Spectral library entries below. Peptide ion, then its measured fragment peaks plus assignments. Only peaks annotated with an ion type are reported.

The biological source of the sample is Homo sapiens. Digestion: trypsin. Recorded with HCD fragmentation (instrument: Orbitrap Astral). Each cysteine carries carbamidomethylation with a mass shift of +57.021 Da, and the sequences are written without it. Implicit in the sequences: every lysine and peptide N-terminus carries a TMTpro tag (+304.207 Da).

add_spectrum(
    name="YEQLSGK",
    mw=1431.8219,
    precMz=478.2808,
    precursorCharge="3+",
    ms2=[(136.075, 8, "immonium Y"), (254.672, 6, "y2^2"), (305.216, 15, "cleaved tag"), (440.284, 17, "a1"), (451.319, 40, "y1"), (468.277, 66, "b1"), (508.342, 59, "y2"), (595.373, 100, "y3"), (597.319, 68, "b2"), (697.381, 17, "a3"), (725.378, 81, "b3"), (838.460, 13, "b4")]
)
P(correct): 99%

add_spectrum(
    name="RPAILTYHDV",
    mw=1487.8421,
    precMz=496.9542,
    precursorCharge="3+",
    ms2=[(110.071, 100, "immonium H"), (136.076, 22, "immonium Y"), (231.160, 4, "b1^2"), (233.113, 6, "y2"), (253.093, 9, "int. HD"), (370.173, 4, "y3"), (428.289, 7, "b5^2"), (469.809, 11, "b6-18^2"), (478.814, 32, "b6^2"), (551.339, 9, "b7-18^2"), (560.344, 29, "b7^2"), (612.382, 3, "b3-17"), (956.617, 12, "b6")]
)
P(correct): 95%